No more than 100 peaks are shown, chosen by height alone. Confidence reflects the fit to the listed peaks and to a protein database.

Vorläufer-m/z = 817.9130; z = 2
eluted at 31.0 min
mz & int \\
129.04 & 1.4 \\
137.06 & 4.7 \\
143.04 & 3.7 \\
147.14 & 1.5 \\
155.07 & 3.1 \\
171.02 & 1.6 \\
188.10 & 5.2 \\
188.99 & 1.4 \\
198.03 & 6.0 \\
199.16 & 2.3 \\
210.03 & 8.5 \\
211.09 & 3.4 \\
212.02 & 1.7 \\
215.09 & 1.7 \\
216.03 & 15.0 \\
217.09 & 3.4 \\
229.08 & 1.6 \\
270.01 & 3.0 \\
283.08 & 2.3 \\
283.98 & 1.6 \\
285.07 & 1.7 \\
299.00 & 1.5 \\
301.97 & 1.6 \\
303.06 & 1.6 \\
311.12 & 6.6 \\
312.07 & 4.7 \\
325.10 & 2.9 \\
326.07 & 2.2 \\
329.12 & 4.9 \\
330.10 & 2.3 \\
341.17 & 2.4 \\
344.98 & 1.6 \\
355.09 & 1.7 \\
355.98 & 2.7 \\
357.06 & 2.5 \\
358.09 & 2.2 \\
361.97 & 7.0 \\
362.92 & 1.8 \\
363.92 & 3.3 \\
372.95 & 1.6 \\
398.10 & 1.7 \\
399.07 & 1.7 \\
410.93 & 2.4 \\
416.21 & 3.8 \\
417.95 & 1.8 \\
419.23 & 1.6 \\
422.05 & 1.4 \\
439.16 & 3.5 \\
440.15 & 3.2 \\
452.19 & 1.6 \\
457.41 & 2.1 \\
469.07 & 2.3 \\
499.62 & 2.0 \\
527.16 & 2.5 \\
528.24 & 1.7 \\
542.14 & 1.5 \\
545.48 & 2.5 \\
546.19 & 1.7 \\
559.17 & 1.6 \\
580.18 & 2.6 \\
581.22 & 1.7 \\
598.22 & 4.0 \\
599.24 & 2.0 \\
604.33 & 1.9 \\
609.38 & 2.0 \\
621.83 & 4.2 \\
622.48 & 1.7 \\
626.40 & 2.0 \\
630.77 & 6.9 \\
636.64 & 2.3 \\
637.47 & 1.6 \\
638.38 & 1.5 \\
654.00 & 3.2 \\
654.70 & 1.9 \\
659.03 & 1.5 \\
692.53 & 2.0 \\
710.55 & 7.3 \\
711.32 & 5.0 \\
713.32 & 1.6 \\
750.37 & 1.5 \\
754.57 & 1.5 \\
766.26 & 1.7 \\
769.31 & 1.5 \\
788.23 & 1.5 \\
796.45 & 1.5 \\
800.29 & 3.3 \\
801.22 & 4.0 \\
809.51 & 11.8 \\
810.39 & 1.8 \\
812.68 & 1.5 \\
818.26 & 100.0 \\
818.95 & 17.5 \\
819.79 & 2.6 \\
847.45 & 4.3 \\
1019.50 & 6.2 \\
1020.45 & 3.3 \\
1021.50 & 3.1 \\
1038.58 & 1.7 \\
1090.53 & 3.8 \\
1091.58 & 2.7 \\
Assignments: 137.06 y1-H2O; 155.07 y1; 188.10 a2; 198.03 b2-H2O; 216.03 b2; 270.01 y2; 311.12 b3-H2O; 329.12 b3; 341.17 y3; 398.10 b4-H2O; 416.21 b4; 452.19 y4-NH3; 469.07 y4; 527.16 b5-H2O; 710.55 y13²⁺; 788.23 b8; 847.45 y7; 1019.50 y9; 1090.53 y10; 1091.58 y10 M+1
ID: NTISEAGDK[Label:13C(6)15N(2)]LEQADK[Label:13C(6)15N(2)]
Probability: 99%
Runners-up: none close
Mods: a heavy SILAC label on K9 and a heavy SILAC label on K15
Matched intensity: 22%
Backbone bonds with an ion: 10 of 14
Neutral mass: 1633.811 Da
Order not fixed by the main ion series: N1-T2, G7-D8, K9-E11

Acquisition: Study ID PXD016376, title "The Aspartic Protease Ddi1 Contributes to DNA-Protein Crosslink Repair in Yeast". Material from Saccharomyces cerevisiae was analysed. The sample: material: chromatin fraction. Cleaved with trypsin. Instrument and fragmentation method: Orbitrap Fusion, HCD. Fragment masses are of low resolution, good to about 0.5 m/z.